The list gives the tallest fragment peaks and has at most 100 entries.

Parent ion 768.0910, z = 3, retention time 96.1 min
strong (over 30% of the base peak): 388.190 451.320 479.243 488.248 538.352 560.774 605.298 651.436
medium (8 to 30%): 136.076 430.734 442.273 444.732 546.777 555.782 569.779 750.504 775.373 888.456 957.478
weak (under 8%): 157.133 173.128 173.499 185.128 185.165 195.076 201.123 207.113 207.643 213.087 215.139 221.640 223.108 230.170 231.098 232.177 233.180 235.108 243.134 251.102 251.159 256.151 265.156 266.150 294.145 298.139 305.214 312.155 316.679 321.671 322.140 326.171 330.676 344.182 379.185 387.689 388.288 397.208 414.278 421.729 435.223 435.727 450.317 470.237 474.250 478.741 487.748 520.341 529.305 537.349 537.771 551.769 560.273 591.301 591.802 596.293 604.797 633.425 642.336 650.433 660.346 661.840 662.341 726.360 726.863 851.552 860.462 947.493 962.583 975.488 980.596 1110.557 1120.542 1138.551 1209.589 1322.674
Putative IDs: {"[TMTpro]-HSMDLSYALETVLSK[TMTpro]": "secure, 99%"}
Theoretical neutral mass: 2301.2536 Da
Share of listed intensity explained: 87%
Backbone bonds with an ion: 14 of 14
Protein match: Protein AAR2 homolog (Aar2, A0A0G2K0P7)
Species: Rattus norvegicus
Neutral mass: 2301.251 Da
Order not fixed by the main ion series: none
Peak assignments: 479.243: b6-H2O(2+), 538.352: y2, 388.190: b4(2+), 560.774: b7-H2O(2+), 488.248: b6(2+), 605.298: b8(2+), 651.436: y3, 451.320: y1, 444.732: b5(2+), 569.779: b7(2+), 775.373: b4, 136.076: immonium Y, 442.273: b1, 750.504: y4, 888.456: b5, 957.478: b6-H2O, 975.488: b6, 1209.589: b8, 851.552: y5, 326.171: int(LET-H2O), 529.305: b2, 596.293: b8-H2O(2+), 305.214: whole tag, 213.087: int(ET-H2O), 660.346: b3, 265.156: b2(2+), 157.133: int(AL-CO), 201.123: int(LS), 330.676: b3(2+), 173.128: int(LS-CO), 185.128: int(AL), 243.134: int(LE), 1138.551: b7, 662.341: b9(2+)+i, 1120.542: b7-H2O, 661.840: b9(2+), 980.596: y6, 344.182: int(LET), 414.278: a1, 379.185: b4-H2O(2+), 251.102: int(SY), 223.108: int(SY-CO), 235.108: int(YA), 322.140: int(SYA), 726.863: b10(2+)+i, 962.583: y6-H2O, 435.727: b5-H2O(2+), 221.640: b1(2+), 633.425: y3-H2O, 256.151: b2-H2O(2+), 231.098: int(ET), 1322.674: b9, 321.671: b3-H2O(2+), 215.139: int(LE-CO), 520.341: y2-H2O, 1110.557: a7, 642.336: b3-H2O, 726.360: b10(2+), 435.223: int(LSYA), 207.113: int(YA-CO), 947.493: a6, 860.462: a5

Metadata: The sample originates from Rattus norvegicus. Experimental condition: material: whole brain. Enzymatic digestion was performed using trypsin. These are HCD spectra acquired on Orbitrap Fusion.